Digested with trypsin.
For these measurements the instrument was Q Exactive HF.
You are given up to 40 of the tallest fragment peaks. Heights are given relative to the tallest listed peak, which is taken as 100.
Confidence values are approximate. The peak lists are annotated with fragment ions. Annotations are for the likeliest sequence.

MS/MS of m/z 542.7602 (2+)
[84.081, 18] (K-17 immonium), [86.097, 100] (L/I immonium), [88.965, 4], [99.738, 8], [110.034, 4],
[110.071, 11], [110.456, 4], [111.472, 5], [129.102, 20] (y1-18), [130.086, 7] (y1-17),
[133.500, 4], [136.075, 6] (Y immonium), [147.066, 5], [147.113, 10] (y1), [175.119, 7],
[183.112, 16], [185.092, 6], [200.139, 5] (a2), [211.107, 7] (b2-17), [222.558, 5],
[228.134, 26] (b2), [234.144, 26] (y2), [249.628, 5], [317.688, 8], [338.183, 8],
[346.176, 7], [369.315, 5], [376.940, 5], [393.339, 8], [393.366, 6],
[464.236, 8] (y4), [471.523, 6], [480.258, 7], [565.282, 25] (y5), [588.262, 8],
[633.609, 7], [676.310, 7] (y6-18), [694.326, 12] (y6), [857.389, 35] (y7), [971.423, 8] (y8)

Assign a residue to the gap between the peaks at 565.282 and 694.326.
A residue mass of 129.043, that of glutamate (E), matches the observed gap of 129.044.

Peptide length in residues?
Length: 9 residues.

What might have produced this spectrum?
LNYETTESK [99%]